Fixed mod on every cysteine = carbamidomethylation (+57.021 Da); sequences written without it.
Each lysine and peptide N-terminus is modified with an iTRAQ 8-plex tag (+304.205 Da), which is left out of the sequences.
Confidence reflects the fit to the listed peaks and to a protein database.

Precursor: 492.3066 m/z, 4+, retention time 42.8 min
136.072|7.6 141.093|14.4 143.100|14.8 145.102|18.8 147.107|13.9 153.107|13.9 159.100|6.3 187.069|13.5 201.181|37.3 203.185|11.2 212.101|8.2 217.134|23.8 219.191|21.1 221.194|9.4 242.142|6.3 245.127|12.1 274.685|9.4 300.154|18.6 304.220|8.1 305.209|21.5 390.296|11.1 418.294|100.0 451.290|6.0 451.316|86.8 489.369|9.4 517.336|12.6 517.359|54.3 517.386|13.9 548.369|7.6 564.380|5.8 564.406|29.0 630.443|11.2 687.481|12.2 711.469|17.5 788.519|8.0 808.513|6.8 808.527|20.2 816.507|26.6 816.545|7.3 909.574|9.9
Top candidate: IVLGELQTPFIK 0.99
Modified residues: only the fixed ones | Chemical formula: C79[13C]14H156N20[15N]2O23 | Bond coverage: 10 of 11 | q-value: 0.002 | Measured neutral mass: 1965.197 Da | Order not fixed by the main ion series: L6-Q7
Ions assigned:
- y1, 451.316
- y2, 564.406
- y3, 711.469
- y4, 808.527
- y5, 909.574
- b1, 418.294
- b2, 517.359
- b3, 630.443
- b4, 687.481
- b5, 816.507
- a1, 390.296
- a2, 489.369
- a5, 788.519
- internal GE, 187.069
- internal PF-CO, 217.134
- internal PF, 245.127
- internal LGE, 300.154

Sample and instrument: The sample was sourced from Arachis hypogaea. The sample: run type: fraction series; material: shell; extract: high-pH reversed-phase peptide fraction; itraq channels: mixed treatment conditions. The digesting enzyme was trypsin. These spectra were measured on TripleTOF 5600.